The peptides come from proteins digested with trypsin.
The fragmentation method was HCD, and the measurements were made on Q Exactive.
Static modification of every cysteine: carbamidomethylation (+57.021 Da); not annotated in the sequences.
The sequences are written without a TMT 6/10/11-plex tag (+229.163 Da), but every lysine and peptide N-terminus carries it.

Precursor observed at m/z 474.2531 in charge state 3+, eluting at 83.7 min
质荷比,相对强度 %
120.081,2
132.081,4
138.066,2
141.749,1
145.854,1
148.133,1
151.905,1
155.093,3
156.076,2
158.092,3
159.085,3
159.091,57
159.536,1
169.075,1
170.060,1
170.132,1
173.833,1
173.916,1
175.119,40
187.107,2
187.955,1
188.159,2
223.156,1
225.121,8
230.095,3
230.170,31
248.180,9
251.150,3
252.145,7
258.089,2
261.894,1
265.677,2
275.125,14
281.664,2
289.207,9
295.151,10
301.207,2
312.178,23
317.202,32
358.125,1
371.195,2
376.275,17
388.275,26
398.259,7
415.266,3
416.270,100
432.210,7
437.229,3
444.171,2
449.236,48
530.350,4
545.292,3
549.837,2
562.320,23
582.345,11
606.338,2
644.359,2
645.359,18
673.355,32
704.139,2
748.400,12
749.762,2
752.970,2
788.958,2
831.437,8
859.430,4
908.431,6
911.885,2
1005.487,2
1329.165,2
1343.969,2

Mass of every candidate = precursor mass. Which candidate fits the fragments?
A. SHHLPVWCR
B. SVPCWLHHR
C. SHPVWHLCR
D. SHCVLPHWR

It is B, SVPCWLHHR. Count the b and y ions that match: 2 for A, 13 for B, 2 for C and 2 for D.

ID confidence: near certain, 99%
Peaks accounted for:
y1 175.12
y2 312.18
y3 449.24
y3²⁺ 225.12
y4 562.32
y4²⁺ 281.66
y5 748.40
y6 908.43
y7 1005.49
b1 317.20
b2 416.27
b4 673.36
b5 859.43
y1-NH3 158.09
y2-NH3 295.15
y3-NH3 432.21
y4-NH3 545.29
b2-H2O 398.26
a1 289.21
a2 388.28
a4 645.36
a5 831.44
internal-LH-CO 223.16
internal-PC-CO 230.10
internal-LH 251.15
internal-PC 258.09
internal-HH 275.13
internal-WLH 437.23
internal-PCW 444.17
Imm-W 159.09
intact tag 230.17